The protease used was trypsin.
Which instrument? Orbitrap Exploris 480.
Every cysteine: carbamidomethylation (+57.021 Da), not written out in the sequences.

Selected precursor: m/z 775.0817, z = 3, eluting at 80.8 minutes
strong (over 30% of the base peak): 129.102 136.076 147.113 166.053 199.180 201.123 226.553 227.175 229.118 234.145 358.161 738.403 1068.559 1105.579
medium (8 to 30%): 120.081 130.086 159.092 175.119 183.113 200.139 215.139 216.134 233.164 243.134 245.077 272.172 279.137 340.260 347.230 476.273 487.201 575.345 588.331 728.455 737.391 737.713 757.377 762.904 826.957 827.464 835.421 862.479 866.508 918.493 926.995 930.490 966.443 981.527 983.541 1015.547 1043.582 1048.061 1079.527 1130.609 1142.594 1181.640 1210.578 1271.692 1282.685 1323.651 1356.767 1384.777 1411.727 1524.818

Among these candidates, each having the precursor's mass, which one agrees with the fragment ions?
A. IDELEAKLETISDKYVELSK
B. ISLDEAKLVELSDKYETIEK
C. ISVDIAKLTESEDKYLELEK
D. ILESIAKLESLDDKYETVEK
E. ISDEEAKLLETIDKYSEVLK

Choice A, IDELEAKLETISDKYVELSK.

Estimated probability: 99%
Labelled peaks: y1-H2O (129.102), y1-NH3 (130.086), imm. Y (136.076), y1 (147.113), internal AK (200.139), a2 (201.123), internal TI (215.139), y2-H2O (216.134), b2 (229.118), y2 (234.145), internal EL (243.134), internal DE (245.077), y3 (347.230), b3 (358.161), y4 (476.273), internal DELE (487.201), y5 (575.345), y19^3+ (737.391), y6 (738.403), y14^2+ (826.957), y14^2+ isotope (827.464), y15^2+ (862.479), y16-NH3^2+ (918.493), y16^2+ (926.995), y8 (981.527), y17^2+ (983.541), y18^2+ (1048.061), y9 (1068.559), y19^2+ (1105.579), b10 (1142.594), y10 (1181.640), y11 (1282.685), y12 (1411.727), y13 (1524.818)